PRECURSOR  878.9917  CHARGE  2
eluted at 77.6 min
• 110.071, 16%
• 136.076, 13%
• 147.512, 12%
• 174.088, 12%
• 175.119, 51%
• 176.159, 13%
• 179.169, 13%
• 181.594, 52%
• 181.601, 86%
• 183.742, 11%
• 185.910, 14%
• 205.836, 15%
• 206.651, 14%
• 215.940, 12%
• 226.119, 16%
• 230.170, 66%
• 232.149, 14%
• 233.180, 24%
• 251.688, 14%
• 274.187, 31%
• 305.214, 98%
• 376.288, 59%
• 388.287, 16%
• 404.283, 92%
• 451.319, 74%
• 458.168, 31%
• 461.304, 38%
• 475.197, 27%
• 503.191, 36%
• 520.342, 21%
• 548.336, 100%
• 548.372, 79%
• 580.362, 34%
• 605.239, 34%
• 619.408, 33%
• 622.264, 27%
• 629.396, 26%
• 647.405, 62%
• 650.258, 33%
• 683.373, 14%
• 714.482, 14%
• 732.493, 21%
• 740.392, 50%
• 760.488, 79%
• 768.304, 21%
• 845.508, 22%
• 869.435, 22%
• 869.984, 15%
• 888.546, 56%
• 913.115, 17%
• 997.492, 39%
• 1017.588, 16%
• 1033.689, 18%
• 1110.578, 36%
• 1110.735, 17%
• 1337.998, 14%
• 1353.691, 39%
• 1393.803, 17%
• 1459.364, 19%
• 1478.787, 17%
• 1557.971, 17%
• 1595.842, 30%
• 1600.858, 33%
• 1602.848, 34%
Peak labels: 451.319 = y1 +K(tmtpro), 580.362 = y2 +E, 683.373 = y3 +C, 740.392 = y4 +G, 869.435 = y5 +E, 997.492 = y6 +Q, 1110.578 = y7 +L, 1353.691 = y10 +GSV, 404.283 = b1 +(tmtpro)-V, 461.304 = b2 +G, 548.336 = b3 +S, 647.405 = b4 +V, 760.488 = b5 +L, 888.546 = b6 +Q, 1017.588 = b7 +E, 629.396 = b4-18, 376.288 = a1, 520.342 = a3, 619.408 = a4, 732.493 = a5, 869.984 = precursor-18^2, 305.214 = whole tag
Candidate peptides: {"(tmtpro)-VGSVLQEGCEK(tmtpro)": "99%"}
Mods: a TMTpro tag on the N-terminus and a TMTpro tag on K11
Elemental formula: C63[13C]14H131N15[15N]4O24S
Monoisotopic mass: 1755.9686 Da
Bonds covered: 10 of 10
Organism: Mus musculus
Residues the ladder does not order: none

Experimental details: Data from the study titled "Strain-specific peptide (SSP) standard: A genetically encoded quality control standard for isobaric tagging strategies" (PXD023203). Sample from Mus musculus. A TMTpro 16-plex reference sample built from liver proteomes of eight genetically divergent mouse strains serves as a standard to measure reporter-ion interference, using peptides carrying strain-specific missense variants. The same mixed standard was injected in triplicate with three acquisition methods (high-resolution MS2, SPS-MS3, real-time-search MS3), each with and without FAIMS ion mobility. Sample conditions: material: liver; mixed channels: liver from 8 mouse strains (129S1/SvImJ, A/J, C57BL/6J, CAST/EiJ, NOD/ShiLtJ, NZO/HlLtJ, PWK/PhJ, WSB/EiJ). Enzyme: trypsin. Instrument: Orbitrap Eclipse, HCD.